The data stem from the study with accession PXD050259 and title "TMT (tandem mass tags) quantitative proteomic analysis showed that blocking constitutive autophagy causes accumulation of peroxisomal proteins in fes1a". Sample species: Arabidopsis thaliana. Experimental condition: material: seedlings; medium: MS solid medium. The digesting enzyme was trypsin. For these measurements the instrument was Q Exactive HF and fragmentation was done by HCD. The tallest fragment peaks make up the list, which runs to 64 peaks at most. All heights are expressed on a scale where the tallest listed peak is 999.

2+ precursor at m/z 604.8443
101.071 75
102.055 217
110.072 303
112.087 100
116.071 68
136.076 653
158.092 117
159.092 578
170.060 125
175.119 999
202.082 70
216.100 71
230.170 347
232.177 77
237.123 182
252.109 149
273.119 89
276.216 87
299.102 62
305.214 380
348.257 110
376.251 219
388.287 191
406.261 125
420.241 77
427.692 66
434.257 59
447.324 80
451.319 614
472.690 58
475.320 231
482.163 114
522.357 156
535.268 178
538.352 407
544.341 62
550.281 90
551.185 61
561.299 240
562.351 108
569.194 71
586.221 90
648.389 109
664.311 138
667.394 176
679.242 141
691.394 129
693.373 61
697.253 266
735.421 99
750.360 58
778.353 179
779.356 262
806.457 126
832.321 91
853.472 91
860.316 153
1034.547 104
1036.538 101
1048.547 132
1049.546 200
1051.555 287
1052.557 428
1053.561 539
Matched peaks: 175.119 = y1, 561.299 = y5, 406.261 = b1, 648.389 = b3, 735.421 = b4, 806.457 = b5, 158.092 = y1-NH3, 273.119 = y2-NH3, 102.055 = imm. E, 112.087 = imm. R-NH3, 305.214 = intact tag
Ranking:
#1 (+304.21)-TLESAIDR, probability 0.98
Mods: a TMTpro tag on the N-terminus
Chemical formula: C45[13C]7H90N12[15N]2O18
Calculated mass: 1207.6733 Da
Precursor mass error: +0.6 ppm
Explained intensity: 22%
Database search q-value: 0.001
Stretches of unproven order: L2-E3, I6-D7